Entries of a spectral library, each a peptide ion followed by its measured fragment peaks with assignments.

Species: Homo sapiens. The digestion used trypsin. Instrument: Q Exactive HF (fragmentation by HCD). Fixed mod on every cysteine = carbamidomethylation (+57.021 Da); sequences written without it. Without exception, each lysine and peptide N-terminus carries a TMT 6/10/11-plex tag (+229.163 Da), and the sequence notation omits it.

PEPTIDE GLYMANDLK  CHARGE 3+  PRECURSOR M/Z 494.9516
110.072 / 4, 120.081 / 1, 136.076 / 17 (immonium Y), 140.832 / 1, 141.066 / 2,
143.045 / 1, 158.092 / 2 (int(AN-CO)), 166.086 / 1, 167.045 / 1, 169.061 / 3,
175.090 / 3, 175.119 / 2, 184.072 / 3, 185.056 / 2, 186.087 / 4 (int(AN)),
186.153 / 1, 188.160 / 2, 201.123 / 4, 202.082 / 2 (int(ND-CO)), 208.094 / 2,
208.101 / 8, 212.066 / 1, 213.050 / 2, 215.139 / 2, 230.077 / 4 (int(ND)),
230.170 / 31 (tag ion), 230.176 / 5, 239.102 / 1, 248.181 / 5, 259.197 / 3 (a1),
273.212 / 1, 280.129 / 1, 284.088 / 3, 287.192 / 24 (b1), 301.114 / 3 (int(AND)),
301.207 / 2, 304.368 / 1, 315.259 / 1, 331.254 / 3, 345.203 / 1,
351.166 / 1, 359.249 / 2 (y1-NH3), 369.177 / 1, 372.267 / 1, 372.281 / 29 (a2),
375.273 / 3, 376.276 / 88 (y1), 384.296 / 1, 386.260 / 1, 394.280 / 2,
399.273 / 2, 399.292 / 2, 400.260 / 2, 400.276 / 65 (b2), 480.223 / 1,
485.292 / 1, 489.360 / 36 (y2), 519.349 / 3, 535.344 / 33 (a3), 551.341 / 1,
555.334 / 1, 562.335 / 4, 563.339 / 100 (b3), 569.350 / 1, 586.376 / 1 (y3-H2O),
593.308 / 1, 604.386 / 12 (y3), 614.371 / 2, 620.361 / 1, 648.356 / 2,
666.384 / 14 (a4), 674.361 / 2, 675.365 / 3, 683.393 / 3, 693.376 / 1,
694.344 / 1, 694.379 / 35 (b4), 700.418 / 1 (y4-H2O), 701.403 / 4 (y4-NH3), 718.429 / 6 (y4),
722.351 / 1, 737.421 / 3 (a5), 765.416 / 8 (b5), 772.439 / 4 (y5-NH3), 789.466 / 2 (y5),
812.433 / 1, 879.459 / 1 (b6), 977.459 / 2 (b7-NH3), 994.486 / 4 (b7)
Assignment confidence: 99%

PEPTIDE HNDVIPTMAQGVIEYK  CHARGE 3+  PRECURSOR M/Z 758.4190
110.072 / 18 (immonium H), 116.071 / 3, 120.081 / 14, 136.076 / 8 (immonium Y), 155.081 / 4,
157.097 / 5 (int(GV)), 167.081 / 4, 171.113 / 12 (int(PT-CO)), 173.150 / 6, 175.090 / 3 (int(MA-CO)),
176.160 / 4, 176.166 / 5, 181.097 / 25 (int(PT-H2O)), 185.092 / 3, 185.127 / 8,
185.165 / 3, 186.087 / 6 (int(QG)), 186.153 / 4, 188.160 / 4, 188.166 / 3,
199.108 / 17 (int(PT)), 200.103 / 9 (int(AQ)), 203.085 / 3 (int(MA)), 215.139 / 3 (int(IE-CO)), 230.170 / 58 (tag ion),
230.177 / 27, 243.134 / 4 (int(IE)), 248.181 / 8, 257.124 / 6 (int(AQG)), 268.129 / 4,
282.145 / 4, 285.156 / 4 (int(QGV)), 298.653 / 26 (b3²⁺), 312.138 / 10 (int(PTM-H2O)), 315.266 / 5,
317.202 / 4, 330.148 / 8 (int(PTM)), 334.190 / 10, 339.234 / 3 (a1), 343.261 / 14,
348.187 / 17 (b4²⁺), 367.229 / 10 (b1), 376.276 / 47 (y1), 377.247 / 4, 384.296 / 3,
390.733 / 4, 401.186 / 6 (int(PTMA)), 404.730 / 9 (b5²⁺), 418.211 / 3, 430.286 / 8,
431.290 / 11, 453.257 / 4 (b6²⁺), 456.344 / 8, 471.255 / 9, 481.272 / 6 (b2),
490.330 / 3, 494.774 / 11 (b7-H2O²⁺), 503.780 / 5 (b7²⁺), 508.279 / 4, 529.244 / 5 (int(PTMAQ)),
539.339 / 50 (y2), 543.377 / 4, 549.330 / 4, 566.362 / 7, 567.364 / 9,
584.413 / 3, 586.265 / 4 (int(PTMAQG)), 591.378 / 4, 593.349 / 4, 594.354 / 10,
595.358 / 16, 596.299 / 90 (b3), 600.298 / 5, 650.372 / 9 (y3-H2O), 658.404 / 43,
667.372 / 8 (a4), 668.382 / 36 (y3), 695.367 / 88 (b4), 708.341 / 3, 717.441 / 6,
727.425 / 13, 728.356 / 5, 730.426 / 8, 745.435 / 35, 780.456 / 17 (a5),
781.465 / 43 (y4), 808.451 / 100 (b5), 830.525 / 11, 840.510 / 5, 858.520 / 11,
875.424 / 6, 880.535 / 6 (y5), 925.534 / 4, 937.556 / 13 (y6), 988.543 / 6 (b7-H2O),
1006.553 / 5 (b7), 1033.494 / 7, 1134.541 / 5, 1221.572 / 7, 1318.628 / 8
Assignment confidence: 99%

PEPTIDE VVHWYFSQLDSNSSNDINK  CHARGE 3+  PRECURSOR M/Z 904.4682
110.072 / 19 (immonium H), 120.081 / 12 (immonium F), 132.081 / 3, 136.076 / 14 (immonium Y), 138.055 / 3,
159.092 / 72 (immonium W), 173.150 / 4, 175.119 / 3, 176.166 / 3, 181.061 / 2,
181.097 / 2, 185.056 / 2 (int(DS-H2O)), 186.153 / 3, 197.129 / 3, 202.082 / 5 (int(SN)),
203.066 / 2 (int(DS)), 208.063 / 8, 216.098 / 9 (int(SQ)), 229.118 / 2 (int(LD)), 230.170 / 66 (tag ion),
230.177 / 18, 235.108 / 3 (int(FS)), 245.095 / 5, 248.181 / 11, 248.187 / 3,
269.189 / 2, 283.144 / 6 (int(YF-CO)), 283.187 / 9 (b3²⁺), 301.243 / 9 (a1), 311.139 / 4 (int(YF)),
311.698 / 3, 315.259 / 2, 317.109 / 3 (int(DSN)), 317.698 / 2, 322.155 / 6 (int(WY-CO)),
324.146 / 3 (int(HW)), 329.237 / 19 (b1), 343.254 / 4, 350.150 / 4 (int(WY)), 362.229 / 8,
363.166 / 2 (int(FSQ)), 371.156 / 4, 376.227 / 42 (b4²⁺), 376.276 / 24 (y1), 384.296 / 8,
400.312 / 4 (a2), 404.142 / 3 (int(DSNS)), 423.214 / 3 (int(VHW)), 428.307 / 40 (b2), 434.755 / 3,
442.329 / 6, 443.761 / 15, 457.758 / 26 (b5²⁺), 473.292 / 6 (y2-NH3), 490.319 / 37 (y2),
513.339 / 5, 517.295 / 4, 531.293 / 11 (b6²⁺), 537.371 / 14 (a3), 545.350 / 5,
555.413 / 5, 565.366 / 100 (b3), 565.803 / 12 (b7-H2O²⁺), 574.316 / 3, 574.808 / 4 (b7²⁺),
583.322 / 4, 603.403 / 21 (y3), 624.435 / 3, 629.832 / 3 (b8-H2O²⁺), 638.838 / 4 (b8²⁺),
640.831 / 3, 642.445 / 5, 650.399 / 3, 665.386 / 2, 695.471 / 4,
707.456 / 3, 713.482 / 8, 718.430 / 10 (y4), 723.451 / 9 (a4), 751.445 / 21 (b4),
770.882 / 2, 771.382 / 3, 785.451 / 3, 832.472 / 8 (y5), 872.529 / 2,
886.512 / 5 (a5), 914.509 / 15 (b5), 919.505 / 10 (y6), 920.527 / 3, 936.539 / 5,
1003.569 / 4, 1006.538 / 8 (y7), 1033.585 / 3 (a6), 1061.577 / 4 (b6), 1083.633 / 3,
1120.580 / 2 (y8), 1130.600 / 2 (b7-H2O), 1207.615 / 3 (y9), 1305.615 / 2 (y10-NH3), 1322.643 / 3 (y10)
Assignment confidence: 99%